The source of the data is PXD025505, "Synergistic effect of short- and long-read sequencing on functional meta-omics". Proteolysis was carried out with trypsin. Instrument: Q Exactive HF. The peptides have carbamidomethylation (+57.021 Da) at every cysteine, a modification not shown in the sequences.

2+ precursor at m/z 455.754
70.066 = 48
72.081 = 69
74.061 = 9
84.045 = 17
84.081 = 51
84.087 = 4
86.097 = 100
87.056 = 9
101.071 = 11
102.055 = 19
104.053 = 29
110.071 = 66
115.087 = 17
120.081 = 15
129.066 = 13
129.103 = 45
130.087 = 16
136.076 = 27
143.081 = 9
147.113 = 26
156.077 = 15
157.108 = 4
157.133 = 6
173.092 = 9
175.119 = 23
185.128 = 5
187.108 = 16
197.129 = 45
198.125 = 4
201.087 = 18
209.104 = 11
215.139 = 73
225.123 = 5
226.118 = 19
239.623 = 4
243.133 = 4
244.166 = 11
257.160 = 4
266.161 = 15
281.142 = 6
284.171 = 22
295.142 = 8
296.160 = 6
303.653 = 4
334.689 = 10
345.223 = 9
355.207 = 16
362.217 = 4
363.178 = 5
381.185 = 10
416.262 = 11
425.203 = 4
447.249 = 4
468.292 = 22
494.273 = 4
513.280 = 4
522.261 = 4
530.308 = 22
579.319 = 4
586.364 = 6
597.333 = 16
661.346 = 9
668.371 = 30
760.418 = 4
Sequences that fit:
1. EIAEIAHK, 99%
PTMs: none
Formula: C40H67N11O13
Calculated mass: 909.4920 Da
Share of listed intensity explained: 50%
Bonds covered: 6 of 7
Measured neutral mass: 909.493 Da
Order taken from the database: E1-I2
Matched peaks:
84.05 → imm(E-H2O)
84.08 → imm(K-NH3)
86.10 → imm(L/I)
102.06 → a1
110.07 → imm(H)
129.10 → y1-H2O
130.09 → y1-NH3
147.11 → y1
215.14 → a2
225.12 → b2-H2O
243.13 → b2
266.16 → y2-H2O
284.17 → y2
296.16 → b3-H2O
334.69 → y6²⁺
355.21 → y3
425.20 → b4-H2O
468.29 → y4
579.32 → y5-H2O
597.33 → y5
668.37 → y6